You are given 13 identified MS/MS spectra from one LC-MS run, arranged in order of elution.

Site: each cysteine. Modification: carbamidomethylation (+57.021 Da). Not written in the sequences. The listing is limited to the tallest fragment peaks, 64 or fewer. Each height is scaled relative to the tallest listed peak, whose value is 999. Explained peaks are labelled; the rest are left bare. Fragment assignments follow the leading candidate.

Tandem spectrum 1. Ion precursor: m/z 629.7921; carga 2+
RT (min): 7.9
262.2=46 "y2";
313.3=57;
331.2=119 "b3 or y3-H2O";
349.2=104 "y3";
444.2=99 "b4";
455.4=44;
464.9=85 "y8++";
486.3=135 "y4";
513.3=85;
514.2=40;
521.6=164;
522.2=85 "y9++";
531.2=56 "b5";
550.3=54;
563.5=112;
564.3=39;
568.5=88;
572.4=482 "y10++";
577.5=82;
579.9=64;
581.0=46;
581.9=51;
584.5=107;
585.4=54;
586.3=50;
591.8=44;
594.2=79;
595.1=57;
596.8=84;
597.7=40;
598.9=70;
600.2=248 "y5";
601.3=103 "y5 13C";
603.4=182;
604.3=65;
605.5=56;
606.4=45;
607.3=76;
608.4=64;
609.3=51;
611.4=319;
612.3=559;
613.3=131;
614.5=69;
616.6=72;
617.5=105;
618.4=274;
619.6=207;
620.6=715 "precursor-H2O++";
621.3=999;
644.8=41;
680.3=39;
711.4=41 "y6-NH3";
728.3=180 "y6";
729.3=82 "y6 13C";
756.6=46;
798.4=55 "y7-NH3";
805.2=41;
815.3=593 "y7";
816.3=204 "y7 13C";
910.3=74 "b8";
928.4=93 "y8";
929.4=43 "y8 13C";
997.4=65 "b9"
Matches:
1. DTNLSQNHSSR | 0.99

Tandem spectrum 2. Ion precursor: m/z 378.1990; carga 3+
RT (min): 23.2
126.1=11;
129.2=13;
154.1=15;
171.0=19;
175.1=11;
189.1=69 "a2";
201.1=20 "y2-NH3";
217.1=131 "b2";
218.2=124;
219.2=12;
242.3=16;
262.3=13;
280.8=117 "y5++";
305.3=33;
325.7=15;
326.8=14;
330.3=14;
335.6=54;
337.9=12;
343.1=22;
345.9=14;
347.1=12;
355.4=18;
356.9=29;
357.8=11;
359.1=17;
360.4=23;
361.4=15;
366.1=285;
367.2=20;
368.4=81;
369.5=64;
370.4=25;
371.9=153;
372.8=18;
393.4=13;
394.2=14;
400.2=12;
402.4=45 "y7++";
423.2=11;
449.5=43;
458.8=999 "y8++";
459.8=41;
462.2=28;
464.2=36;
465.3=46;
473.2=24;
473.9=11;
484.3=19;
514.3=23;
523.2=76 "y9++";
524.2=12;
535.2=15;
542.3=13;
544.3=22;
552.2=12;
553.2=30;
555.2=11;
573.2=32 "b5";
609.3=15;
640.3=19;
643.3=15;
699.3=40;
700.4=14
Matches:
1. SELQDVKDAK | 0.98

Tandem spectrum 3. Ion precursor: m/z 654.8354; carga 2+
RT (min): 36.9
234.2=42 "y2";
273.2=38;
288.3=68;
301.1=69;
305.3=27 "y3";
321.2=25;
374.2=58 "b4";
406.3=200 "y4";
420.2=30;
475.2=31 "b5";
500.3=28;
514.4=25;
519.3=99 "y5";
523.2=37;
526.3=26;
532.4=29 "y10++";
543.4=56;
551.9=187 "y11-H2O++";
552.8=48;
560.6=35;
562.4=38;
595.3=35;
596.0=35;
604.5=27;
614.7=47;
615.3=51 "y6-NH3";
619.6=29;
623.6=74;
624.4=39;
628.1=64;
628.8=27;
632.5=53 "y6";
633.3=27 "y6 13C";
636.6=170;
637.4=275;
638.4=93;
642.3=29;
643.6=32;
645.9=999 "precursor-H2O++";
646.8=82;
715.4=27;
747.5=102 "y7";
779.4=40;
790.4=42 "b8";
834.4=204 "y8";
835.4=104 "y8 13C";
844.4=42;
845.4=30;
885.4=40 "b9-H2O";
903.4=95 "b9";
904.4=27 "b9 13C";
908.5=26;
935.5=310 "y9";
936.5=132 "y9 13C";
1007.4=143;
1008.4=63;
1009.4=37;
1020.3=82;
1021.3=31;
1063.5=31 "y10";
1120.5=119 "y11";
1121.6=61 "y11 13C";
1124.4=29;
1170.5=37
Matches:
1. TSGQTSDIITASK | 0.99

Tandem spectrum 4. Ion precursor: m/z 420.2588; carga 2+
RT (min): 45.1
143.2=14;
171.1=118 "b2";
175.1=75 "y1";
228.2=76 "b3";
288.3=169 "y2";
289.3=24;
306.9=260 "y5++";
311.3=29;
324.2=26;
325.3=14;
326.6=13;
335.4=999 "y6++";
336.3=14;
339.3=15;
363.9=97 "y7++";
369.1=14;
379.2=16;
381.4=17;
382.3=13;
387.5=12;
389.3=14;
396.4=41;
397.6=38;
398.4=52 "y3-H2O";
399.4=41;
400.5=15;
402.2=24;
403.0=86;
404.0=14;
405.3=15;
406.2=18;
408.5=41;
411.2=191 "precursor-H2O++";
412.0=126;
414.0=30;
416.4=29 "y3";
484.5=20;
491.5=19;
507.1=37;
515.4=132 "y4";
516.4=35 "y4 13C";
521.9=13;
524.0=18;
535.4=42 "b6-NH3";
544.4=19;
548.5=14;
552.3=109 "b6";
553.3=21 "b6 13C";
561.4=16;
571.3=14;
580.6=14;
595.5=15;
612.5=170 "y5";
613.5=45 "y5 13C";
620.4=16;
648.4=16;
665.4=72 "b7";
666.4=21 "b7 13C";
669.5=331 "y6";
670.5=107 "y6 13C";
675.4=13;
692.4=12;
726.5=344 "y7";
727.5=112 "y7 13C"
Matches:
1. LGGPVQLR | 0.99

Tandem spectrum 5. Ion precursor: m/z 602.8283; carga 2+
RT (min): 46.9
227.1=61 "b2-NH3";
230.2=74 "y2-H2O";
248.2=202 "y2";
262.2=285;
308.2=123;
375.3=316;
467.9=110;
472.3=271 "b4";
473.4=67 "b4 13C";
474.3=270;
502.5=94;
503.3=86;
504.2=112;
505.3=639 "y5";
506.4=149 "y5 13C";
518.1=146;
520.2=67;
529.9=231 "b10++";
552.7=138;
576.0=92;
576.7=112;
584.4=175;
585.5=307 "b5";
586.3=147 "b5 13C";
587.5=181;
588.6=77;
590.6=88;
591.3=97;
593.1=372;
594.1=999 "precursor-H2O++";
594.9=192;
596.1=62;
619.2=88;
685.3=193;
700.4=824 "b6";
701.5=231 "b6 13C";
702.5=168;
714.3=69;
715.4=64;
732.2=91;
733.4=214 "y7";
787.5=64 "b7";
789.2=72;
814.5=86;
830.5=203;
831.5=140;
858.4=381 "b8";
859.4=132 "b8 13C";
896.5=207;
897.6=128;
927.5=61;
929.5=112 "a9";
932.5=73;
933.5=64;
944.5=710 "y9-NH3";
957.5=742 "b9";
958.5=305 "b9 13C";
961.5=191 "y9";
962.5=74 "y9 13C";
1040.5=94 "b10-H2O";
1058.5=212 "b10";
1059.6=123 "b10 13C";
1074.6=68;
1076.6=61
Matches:
1. SRLDLDSAVTK | 0.99

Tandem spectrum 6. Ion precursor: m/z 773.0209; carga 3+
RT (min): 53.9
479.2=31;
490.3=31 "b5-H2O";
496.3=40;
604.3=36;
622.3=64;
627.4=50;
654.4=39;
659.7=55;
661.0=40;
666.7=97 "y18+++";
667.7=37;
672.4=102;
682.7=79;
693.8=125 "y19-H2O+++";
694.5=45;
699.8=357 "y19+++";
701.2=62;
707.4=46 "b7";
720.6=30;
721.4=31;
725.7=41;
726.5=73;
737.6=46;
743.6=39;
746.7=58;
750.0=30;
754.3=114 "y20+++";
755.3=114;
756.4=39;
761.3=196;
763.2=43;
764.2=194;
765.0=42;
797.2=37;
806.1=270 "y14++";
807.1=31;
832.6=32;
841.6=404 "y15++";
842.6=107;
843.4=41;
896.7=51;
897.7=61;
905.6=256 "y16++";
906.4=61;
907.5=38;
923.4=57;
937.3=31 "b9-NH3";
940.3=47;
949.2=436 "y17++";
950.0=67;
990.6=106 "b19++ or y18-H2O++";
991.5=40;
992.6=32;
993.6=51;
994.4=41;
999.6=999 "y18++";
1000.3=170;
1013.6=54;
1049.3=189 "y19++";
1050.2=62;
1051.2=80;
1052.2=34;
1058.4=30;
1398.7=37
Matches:
1. GYVTSQACSGTAEHSLTTQYR | 0.90

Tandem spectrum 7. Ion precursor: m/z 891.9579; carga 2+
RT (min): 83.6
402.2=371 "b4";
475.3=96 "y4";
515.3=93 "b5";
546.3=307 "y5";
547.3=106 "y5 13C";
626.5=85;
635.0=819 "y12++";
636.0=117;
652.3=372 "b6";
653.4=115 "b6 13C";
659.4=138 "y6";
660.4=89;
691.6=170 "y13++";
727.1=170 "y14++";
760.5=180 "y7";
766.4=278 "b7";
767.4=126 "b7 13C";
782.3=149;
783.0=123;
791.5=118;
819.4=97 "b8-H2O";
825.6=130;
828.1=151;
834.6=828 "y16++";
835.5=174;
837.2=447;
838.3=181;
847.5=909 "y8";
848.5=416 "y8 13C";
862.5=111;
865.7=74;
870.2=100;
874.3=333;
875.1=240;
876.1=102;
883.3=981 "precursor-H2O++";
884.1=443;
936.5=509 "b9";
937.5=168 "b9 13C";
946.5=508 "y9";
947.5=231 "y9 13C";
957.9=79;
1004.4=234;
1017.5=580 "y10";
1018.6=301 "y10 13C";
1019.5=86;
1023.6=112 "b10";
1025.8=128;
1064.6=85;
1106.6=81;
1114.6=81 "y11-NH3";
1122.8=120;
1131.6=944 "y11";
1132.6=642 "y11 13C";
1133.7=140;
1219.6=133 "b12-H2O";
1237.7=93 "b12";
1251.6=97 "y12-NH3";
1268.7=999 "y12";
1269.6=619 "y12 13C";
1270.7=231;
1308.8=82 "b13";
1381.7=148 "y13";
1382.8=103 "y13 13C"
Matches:
1. DSQAIHNAVSTIAQTAR | 0.99

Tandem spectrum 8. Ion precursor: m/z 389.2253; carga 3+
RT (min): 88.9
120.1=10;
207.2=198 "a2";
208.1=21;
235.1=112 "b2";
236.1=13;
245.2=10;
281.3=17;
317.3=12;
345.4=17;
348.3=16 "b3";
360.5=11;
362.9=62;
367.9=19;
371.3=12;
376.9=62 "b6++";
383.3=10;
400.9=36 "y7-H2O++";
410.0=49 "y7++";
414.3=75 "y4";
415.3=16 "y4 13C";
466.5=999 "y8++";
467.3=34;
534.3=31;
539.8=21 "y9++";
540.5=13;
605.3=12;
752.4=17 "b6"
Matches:
1. SFLEKFPLGK | 0.99

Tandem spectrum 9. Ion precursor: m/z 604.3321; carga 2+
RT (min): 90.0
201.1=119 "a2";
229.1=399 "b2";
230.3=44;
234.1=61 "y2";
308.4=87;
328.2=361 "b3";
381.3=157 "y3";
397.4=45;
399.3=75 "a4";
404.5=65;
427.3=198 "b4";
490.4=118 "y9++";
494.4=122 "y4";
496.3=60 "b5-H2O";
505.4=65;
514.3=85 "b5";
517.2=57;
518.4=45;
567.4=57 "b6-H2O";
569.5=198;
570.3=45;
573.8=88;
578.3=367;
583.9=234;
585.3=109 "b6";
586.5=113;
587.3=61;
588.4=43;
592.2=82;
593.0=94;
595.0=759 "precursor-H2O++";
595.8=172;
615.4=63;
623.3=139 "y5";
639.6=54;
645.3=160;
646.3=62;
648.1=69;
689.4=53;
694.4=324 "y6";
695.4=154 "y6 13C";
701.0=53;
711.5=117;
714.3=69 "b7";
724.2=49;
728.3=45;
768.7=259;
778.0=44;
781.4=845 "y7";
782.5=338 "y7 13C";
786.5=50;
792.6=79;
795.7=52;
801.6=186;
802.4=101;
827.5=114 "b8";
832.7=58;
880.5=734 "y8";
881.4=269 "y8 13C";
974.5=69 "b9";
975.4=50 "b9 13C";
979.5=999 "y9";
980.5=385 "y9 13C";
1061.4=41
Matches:
1. VEVVSAELFSK | 0.99

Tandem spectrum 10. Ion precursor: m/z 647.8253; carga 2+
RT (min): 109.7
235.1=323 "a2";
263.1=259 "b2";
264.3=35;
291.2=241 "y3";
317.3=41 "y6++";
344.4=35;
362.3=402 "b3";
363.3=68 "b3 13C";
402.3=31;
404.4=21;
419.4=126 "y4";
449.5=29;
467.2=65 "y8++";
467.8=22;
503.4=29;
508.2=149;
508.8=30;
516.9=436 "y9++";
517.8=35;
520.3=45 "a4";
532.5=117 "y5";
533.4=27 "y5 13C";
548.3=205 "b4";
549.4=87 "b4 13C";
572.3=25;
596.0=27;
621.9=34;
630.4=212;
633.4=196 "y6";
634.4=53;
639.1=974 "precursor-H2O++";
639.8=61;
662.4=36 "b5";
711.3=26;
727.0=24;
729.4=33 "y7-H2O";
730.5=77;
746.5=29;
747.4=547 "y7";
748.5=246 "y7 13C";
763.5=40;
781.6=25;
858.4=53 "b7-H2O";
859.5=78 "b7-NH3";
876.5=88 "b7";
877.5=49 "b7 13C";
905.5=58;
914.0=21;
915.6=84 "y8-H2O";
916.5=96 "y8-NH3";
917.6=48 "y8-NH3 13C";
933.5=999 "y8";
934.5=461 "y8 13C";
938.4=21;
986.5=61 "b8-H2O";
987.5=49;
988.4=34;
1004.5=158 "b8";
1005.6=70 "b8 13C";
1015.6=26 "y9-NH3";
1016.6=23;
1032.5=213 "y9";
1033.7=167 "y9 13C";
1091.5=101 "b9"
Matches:
1. DFVWNTLQSGK | 0.99

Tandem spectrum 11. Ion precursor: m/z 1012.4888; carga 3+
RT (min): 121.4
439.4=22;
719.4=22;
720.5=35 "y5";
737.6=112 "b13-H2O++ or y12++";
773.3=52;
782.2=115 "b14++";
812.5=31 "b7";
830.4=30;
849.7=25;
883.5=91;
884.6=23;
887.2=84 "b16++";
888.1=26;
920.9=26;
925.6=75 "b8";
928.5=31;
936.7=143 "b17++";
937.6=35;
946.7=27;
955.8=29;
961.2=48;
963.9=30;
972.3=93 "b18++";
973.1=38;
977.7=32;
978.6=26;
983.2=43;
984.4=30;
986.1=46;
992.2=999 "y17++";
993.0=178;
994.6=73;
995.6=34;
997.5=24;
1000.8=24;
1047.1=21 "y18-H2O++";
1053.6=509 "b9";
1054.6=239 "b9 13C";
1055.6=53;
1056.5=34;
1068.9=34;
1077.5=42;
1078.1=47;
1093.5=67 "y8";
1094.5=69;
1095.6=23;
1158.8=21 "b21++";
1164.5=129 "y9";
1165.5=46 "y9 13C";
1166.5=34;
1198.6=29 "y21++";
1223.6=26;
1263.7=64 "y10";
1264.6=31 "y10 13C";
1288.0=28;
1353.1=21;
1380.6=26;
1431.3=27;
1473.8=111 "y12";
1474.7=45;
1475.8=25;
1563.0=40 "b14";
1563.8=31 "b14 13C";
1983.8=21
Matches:
1. RLQEIGDIQPPEDAPIVADEEEEWTR | 0.99

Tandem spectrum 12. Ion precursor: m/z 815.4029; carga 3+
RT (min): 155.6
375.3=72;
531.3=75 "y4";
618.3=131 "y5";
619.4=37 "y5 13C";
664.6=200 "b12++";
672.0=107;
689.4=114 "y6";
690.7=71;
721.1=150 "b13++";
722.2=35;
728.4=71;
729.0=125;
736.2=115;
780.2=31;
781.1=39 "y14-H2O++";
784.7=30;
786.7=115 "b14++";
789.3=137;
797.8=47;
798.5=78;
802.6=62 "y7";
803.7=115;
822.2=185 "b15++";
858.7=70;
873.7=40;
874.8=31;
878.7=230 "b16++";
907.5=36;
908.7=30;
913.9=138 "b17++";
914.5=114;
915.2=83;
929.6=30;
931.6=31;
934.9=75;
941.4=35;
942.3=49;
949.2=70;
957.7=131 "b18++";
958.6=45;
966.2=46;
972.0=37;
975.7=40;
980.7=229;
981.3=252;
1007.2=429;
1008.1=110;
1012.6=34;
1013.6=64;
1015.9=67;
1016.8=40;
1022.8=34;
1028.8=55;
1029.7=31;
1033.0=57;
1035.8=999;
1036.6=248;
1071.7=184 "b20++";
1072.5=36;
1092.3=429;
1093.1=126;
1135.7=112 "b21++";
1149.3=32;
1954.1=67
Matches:
1. (pyro)-QTLPEADKEFNAIMALASEVQR | 0.90

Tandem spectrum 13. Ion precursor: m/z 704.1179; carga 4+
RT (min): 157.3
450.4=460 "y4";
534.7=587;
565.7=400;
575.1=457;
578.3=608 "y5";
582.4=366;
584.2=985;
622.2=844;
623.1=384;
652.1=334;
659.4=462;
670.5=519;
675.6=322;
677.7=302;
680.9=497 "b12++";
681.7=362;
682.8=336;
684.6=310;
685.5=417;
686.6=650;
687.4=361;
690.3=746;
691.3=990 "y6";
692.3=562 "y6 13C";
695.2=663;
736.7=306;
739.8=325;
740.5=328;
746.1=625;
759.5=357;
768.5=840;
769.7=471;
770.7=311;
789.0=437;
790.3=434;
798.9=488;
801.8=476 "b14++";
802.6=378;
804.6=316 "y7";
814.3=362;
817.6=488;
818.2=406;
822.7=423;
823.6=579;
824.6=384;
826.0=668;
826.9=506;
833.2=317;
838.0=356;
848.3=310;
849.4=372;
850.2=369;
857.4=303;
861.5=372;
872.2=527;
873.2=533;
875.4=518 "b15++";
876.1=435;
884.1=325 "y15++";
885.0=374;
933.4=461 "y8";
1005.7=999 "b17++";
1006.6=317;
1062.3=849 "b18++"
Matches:
1. VQEIHAQQLTLVNQFMELLQSDTK | 0.90

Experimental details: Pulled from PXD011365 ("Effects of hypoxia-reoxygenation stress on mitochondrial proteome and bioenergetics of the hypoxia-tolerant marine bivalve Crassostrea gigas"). Sample origin: Magallana gigas. Sample details: material: gill mitochondria; extract: phosphoprotein-enriched mitochondrial proteins. The digestion used trypsin. Spectra were acquired by CID fragmentation. Low-resolution MS/MS; allow 0.5 m/z on fragment masses.